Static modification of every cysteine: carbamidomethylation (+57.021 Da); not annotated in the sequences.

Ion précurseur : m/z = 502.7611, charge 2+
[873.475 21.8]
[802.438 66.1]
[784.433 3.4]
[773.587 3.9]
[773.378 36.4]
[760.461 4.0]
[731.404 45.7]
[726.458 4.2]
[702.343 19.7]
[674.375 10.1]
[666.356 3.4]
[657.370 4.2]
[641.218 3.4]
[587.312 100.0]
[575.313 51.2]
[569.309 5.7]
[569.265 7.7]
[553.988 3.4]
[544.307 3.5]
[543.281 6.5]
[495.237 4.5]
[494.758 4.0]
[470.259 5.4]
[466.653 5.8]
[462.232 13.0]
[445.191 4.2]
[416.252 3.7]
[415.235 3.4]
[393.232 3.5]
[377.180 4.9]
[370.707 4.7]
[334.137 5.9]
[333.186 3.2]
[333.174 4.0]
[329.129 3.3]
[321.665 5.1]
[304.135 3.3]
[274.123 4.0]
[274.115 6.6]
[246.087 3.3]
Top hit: no confident match
Observed mass: 1003.508 Da

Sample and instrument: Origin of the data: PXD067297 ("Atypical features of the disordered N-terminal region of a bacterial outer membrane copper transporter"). Sample organism: Caulobacter vibrioides NA1000. Sample conditions: strain: NA1000; medium: PYE. Proteins were proteolysed with trypsin. The experiment used timsTOF Pro as its mass spectrometer.